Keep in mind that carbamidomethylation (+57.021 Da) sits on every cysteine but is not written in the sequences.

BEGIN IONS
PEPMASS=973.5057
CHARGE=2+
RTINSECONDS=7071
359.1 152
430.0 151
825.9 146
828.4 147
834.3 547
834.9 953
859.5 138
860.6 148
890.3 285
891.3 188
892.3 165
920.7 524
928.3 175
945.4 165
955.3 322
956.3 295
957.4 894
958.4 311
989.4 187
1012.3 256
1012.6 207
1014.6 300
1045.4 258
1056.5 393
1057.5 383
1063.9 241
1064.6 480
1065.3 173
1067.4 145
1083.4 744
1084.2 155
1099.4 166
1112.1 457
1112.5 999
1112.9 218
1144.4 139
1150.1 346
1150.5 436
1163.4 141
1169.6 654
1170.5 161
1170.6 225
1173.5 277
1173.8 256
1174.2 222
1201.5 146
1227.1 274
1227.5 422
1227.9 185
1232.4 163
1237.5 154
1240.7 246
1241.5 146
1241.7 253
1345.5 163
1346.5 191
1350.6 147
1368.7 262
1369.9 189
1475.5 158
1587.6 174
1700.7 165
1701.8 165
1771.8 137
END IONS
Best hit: YDPAMQALVENLELLAR (prob. 0.99)
Theoretical neutral mass: 1944.9979 Da | Precursor mass error: -0.5 ppm | Bond coverage: 12 of 16 | Residues the ladder does not order: Y1-D2, P3-M5, E13-L14
Peak labels: 359.1: y3 +LAR, 828.4: y7, 957.4: y8 +E, 1056.5: y9 +V, 1169.6: y10 +L, 1240.7: y11 +A, 1368.7: y12 +Q, 834.9: y15(2+) +PAM, 890.3: b8, 989.4: b9 +V, 1232.4: b11 +EN, 1345.5: b12 +L, 1587.6: b14 +EL, 1700.7: b15 +L, 1771.8: b16 +A, 891.3: b8 isotope, 958.4: y8 isotope, 1170.5: y10 isotope, 1369.9: y12 isotope, 1701.8: b15 isotope

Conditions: Sample from Rhizobium cf. leguminosarum. Conditions of this sample: material: whole cell lysate; treatment: sulfoquinovose. Digestion protease: trypsin. Which instrument and fragmentation? LTQ Orbitrap Elite and CID. Fragment m/z values are accurate only to about 0.5.